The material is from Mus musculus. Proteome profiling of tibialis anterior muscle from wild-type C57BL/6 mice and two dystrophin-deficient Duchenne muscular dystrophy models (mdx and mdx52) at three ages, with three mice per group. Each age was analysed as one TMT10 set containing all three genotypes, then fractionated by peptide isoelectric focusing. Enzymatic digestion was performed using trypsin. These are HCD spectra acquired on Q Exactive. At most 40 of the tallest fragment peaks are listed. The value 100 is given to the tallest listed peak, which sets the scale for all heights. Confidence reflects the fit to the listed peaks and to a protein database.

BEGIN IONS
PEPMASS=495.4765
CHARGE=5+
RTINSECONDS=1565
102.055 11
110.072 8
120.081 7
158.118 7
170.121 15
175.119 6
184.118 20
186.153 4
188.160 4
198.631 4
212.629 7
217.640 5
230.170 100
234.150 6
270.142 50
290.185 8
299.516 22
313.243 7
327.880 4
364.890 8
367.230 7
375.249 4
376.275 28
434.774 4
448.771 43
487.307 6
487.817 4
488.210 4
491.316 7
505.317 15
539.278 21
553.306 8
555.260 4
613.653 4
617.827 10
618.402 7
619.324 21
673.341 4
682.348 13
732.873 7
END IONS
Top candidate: (tmt)-HGDK(tmt)LTEEERSDLEK(tmt), probability 99%
Molecular formula: C97[13C]12H180N25[15N]3O36
Monoisotopic mass: 2472.3429 Da
Precursor error: +1.3 ppm
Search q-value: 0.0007
Protein match: Dystonin (Dst, Q91ZU6)
Protein's organism: Mus musculus
Fragment ions: 102.055 -> immonium E, 110.072 -> immonium H, 184.118 -> b1 2+, 212.629 -> b2 2+, 230.170 -> intact tag, 270.142 -> b3 2+, 299.516 -> b4 3+, 367.230 -> b1, 376.275 -> y1, 448.771 -> b4 2+, 487.307 -> y2-H2O, 488.210 -> ERSD internal, 505.317 -> y2, 539.278 -> b3, 553.306 -> y7 2+, 617.827 -> y8 2+, 618.402 -> y3, 619.324 -> b12 3+, 673.341 -> y9-H2O 2+, 682.348 -> y9 2+, 732.873 -> y10 2+